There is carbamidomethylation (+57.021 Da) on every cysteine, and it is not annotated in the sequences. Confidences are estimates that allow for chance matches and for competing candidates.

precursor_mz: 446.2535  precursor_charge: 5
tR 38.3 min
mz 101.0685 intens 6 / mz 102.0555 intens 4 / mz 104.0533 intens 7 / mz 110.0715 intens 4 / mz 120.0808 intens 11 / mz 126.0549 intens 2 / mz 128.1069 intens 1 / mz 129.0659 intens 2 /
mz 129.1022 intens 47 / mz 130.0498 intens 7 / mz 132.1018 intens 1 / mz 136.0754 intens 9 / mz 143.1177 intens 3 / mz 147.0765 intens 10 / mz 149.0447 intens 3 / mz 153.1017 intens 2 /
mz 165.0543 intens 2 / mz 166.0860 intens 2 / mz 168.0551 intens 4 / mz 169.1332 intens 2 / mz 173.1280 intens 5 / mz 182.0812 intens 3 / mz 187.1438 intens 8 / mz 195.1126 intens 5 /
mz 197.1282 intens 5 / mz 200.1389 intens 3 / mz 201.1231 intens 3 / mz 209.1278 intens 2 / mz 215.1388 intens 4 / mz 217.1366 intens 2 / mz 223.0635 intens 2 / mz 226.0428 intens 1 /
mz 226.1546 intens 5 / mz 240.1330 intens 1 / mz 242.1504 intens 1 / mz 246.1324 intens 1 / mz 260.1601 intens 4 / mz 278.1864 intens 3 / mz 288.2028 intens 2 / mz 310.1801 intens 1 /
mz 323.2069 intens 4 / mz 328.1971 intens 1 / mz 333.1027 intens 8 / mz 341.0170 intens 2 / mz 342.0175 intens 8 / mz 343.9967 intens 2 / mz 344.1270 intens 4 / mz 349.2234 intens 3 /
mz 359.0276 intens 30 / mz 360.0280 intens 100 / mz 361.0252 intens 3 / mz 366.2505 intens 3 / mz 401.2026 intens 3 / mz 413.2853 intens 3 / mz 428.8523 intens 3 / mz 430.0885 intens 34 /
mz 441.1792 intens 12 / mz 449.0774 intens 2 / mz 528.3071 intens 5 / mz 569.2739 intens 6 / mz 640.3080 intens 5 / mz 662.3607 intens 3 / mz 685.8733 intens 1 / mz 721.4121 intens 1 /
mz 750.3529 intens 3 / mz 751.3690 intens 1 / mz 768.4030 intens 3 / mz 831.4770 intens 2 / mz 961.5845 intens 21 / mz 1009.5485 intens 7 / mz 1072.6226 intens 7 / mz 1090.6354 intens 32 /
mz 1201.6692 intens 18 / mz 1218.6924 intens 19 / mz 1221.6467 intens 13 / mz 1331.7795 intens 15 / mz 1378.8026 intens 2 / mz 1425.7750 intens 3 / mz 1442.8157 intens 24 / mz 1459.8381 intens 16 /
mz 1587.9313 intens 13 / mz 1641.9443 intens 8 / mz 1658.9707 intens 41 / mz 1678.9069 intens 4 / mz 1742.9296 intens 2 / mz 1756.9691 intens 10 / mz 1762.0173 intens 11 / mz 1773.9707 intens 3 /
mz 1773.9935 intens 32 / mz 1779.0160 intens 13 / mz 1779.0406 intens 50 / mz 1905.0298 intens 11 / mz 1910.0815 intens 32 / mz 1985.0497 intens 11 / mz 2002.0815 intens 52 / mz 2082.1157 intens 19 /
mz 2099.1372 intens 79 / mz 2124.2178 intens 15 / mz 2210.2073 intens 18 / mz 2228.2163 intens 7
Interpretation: KPPMDAKQIQEARKAFKIQ [99%]
Modified residues: none
Elemental formula: C99H167N29O27S
Monoisotopic mass: 2226.2307 Da
Mass error: +0.2 ppm
Bonds covered: 13 of 18
Residues whose order the peaks leave open: A12-K17
What each peak is:
102.06 → E immonium
104.05 → M immonium
120.08 → F immonium
129.07 → y1-H2O
130.05 → y1-NH3
147.08 → y1
153.10 → b3-H2O^2
195.11 → internal-PP
200.14 → internal-AK
209.13 → b2-NH3
226.15 → b2
242.15 → y2-H2O
260.16 → y2
323.21 → b3
328.20 → internal-AKQ
344.13 → internal-PMD
441.18 → internal-PPMD
569.27 → b5
640.31 → b6
721.41 → y12-H2O^2
768.40 → b7
961.58 → y8
1009.55 → b9
1072.62 → y9-H2O
1090.64 → y9
1201.67 → y10-NH3
1218.69 → y10
1331.78 → y11
1442.82 → y12-NH3
1459.84 → y12
1587.93 → y13
1641.94 → y14-NH3
1658.97 → y14
1756.97 → y15-NH3
1773.99 → y15
1905.03 → y16
1985.05 → y17-NH3
2002.08 → y17
2082.12 → y18-NH3
2099.14 → y18

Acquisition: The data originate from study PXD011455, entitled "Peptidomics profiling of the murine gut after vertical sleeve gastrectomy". Species: Mus musculus. Sample details: extract: 80% acetonitrile supernatant, HLB solid phase extraction, reduced and alkylated peptides. No digest: the peptides were measured without adding a protease. Measurements were performed with Q Exactive as the instrument.